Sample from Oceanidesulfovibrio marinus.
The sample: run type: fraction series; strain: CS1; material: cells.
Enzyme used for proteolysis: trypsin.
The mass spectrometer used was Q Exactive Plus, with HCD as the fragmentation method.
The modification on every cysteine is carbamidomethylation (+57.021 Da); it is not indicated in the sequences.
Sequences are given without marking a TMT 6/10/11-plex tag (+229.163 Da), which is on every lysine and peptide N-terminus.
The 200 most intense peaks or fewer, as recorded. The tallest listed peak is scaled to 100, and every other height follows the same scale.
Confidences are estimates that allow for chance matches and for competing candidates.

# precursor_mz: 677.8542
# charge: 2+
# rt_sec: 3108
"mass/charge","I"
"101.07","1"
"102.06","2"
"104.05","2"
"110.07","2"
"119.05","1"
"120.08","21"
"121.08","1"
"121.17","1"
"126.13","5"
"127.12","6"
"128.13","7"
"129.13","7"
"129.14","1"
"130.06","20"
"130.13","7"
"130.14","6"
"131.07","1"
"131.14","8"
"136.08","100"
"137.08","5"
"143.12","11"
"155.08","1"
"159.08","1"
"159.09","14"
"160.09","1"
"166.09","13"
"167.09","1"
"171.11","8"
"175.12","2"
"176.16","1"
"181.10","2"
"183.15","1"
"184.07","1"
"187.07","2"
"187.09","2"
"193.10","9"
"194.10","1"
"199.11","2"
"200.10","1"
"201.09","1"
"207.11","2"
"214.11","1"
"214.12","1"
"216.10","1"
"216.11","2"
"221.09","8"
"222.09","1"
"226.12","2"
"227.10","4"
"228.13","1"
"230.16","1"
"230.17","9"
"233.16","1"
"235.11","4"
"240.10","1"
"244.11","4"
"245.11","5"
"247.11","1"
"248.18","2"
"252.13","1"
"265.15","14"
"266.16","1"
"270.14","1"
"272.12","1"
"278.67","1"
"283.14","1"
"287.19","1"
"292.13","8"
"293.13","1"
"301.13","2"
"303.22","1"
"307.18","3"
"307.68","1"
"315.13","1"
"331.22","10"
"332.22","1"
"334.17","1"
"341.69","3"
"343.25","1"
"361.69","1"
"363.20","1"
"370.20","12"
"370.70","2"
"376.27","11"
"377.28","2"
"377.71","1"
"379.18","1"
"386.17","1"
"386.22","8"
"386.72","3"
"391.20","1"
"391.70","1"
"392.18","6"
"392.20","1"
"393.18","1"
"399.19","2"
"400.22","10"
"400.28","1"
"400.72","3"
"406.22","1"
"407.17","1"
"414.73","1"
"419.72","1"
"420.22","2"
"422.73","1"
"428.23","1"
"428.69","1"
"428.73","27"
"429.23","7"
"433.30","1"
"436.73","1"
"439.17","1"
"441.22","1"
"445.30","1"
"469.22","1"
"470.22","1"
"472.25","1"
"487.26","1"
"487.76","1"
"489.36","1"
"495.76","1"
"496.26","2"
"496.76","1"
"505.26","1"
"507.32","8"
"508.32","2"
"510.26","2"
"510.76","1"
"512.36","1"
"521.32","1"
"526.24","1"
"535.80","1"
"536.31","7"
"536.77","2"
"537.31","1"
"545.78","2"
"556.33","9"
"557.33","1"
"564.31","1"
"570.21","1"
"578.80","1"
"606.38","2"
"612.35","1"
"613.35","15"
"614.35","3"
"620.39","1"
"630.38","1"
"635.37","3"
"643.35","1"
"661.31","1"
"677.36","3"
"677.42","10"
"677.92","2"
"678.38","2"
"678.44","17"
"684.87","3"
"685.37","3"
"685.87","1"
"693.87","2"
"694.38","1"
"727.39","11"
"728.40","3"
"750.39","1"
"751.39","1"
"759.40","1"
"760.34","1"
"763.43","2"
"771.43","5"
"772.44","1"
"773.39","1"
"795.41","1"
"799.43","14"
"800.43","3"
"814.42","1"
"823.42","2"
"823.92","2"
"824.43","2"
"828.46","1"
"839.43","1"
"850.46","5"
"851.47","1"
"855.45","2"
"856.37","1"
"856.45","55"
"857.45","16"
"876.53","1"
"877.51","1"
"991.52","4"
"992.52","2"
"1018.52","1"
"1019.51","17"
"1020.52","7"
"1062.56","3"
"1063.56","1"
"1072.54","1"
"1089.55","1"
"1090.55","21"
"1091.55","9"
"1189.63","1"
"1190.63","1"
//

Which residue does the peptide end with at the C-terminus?
The residue is phenylalanine (F).

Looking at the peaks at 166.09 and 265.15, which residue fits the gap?
A gap of 99.06 fits valine (V), residue mass 99.07.

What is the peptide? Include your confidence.
TPQGWGYAVF
Confidence: confident, 99%

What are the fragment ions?
mz,ion
136.08,imm. Y
856.45,b(6)
1090.55,b(8)
120.08,imm. F
1019.51,b(7)
857.45,b(6) M+1
613.35,b(4)
265.15,y(2)
799.43,b(5)
159.09,imm. W
166.09,y(1)
143.12,int. AV-CO
331.22,b(1)
193.10,int. GY-CO
230.17,intact tag
556.33,b(3)
1091.55,b(8) M+1
292.13,int. GYA
131.14,reporter ion
171.11,int. AV
221.09,int. GY
1020.52,b(7) M+1
129.13,reporter ion
128.13,reporter ion
130.13,reporter ion
130.14,reporter ion
127.12,reporter ion
126.13,reporter ion
137.08,imm. Y M+1
771.43,a(5)
991.52,a(7)
235.11,int. YA
244.11,int. GW
800.43,b(5) M+1
1062.56,a(8)
614.35,b(4) M+1
207.11,int. YA-CO
992.52,a(7) M+1
226.12,int. PQ
301.13,int. GWG
216.11,int. GW-CO
557.33,b(3) M+1
303.22,a(1)
101.07,imm. Q
772.44,a(5) M+1
400.28,a(2)
222.09,int. GY M+1
1063.56,a(8) M+1
391.20,int. GYAV
160.09,imm. W M+1
266.16,y(2) M+1
839.43,b(6)-NH3
1190.63,b(9) M+1
828.46,a(6)
167.09,y(1) M+1
526.24,int. PQGWG
1189.63,b(9)
469.22,int. PQGW
194.10,int. GY-CO M+1
1072.54,b(8)-H2O
407.17,int. WGY
129.14,reporter ion
334.17,int. YAV
293.13,int. GYA M+1
121.08,imm. F M+1
332.22,b(1) M+1
283.14,int. PQG

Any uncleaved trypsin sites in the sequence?
Missed sites: 0.

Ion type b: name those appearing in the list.
b1, b3, b4, b5, b6, b7, b8 and b9.